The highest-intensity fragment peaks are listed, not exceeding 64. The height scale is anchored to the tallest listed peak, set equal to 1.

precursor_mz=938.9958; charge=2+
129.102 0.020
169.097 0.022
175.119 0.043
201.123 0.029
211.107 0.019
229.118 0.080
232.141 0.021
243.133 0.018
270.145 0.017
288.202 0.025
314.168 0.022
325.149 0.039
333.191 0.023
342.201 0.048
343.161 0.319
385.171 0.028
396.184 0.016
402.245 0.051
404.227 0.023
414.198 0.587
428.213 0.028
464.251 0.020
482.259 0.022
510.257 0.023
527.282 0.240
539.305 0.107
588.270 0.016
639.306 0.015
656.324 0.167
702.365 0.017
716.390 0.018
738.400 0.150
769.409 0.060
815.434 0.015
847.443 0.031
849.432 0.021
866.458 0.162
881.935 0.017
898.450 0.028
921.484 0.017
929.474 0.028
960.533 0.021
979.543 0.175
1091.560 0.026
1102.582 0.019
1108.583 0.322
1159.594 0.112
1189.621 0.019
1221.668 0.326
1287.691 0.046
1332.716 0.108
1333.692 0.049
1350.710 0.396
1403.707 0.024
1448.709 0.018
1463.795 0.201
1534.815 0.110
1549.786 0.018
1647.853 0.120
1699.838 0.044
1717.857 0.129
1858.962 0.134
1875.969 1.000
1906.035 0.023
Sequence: [+27.9949]-TVNALEIELQAQHNLR - 0.85; alternatively something else - 0.15
Mods: formylation on the N-terminus; Formula: C80H133N25O27; Theoretical neutral mass: 1875.9803 Da; Precursor mass error: -1.7 ppm; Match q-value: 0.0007; Order not fixed by the main ion series: T1-V2, A11-Q12
Peaks accounted for: 175.119 y1; 201.123 a2; 211.107 b2-18; 229.118 b2; 243.133 internal-LE; 288.202 y2; 325.149 b3-18; 343.161 b3; 396.184 b4-18; 402.245 y3; 414.198 b4; 428.213 internal-NALE; 510.257 b5-17; 527.282 b5; 539.305 y4; 656.324 b6; 738.400 y6; 769.409 b7; 849.432 y7-17; 866.458 y7; 898.450 b8; 979.543 y8; 1091.560 y9-17; 1108.583 y9; 1221.668 y10; 1333.692 y11-17; 1350.710 y11; 1463.795 y12

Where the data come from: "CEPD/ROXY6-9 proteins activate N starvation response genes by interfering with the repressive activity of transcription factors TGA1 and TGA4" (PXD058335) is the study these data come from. Sample source (organism): Arabidopsis thaliana. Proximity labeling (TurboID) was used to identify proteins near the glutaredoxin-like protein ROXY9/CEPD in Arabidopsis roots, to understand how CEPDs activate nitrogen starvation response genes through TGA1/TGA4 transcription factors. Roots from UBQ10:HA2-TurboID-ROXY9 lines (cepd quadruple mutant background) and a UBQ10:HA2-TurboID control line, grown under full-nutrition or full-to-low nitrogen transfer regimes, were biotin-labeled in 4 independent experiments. The sample: strain: Col-0; material: root; treatment: biotin 150 µM, 1 h; extract: streptavidin pull-down of biotinylated proteins. The proteins had been digested by trypsin. The instrument used was Q Exactive HF. Note that fragments of known charge are reported as if singly charged.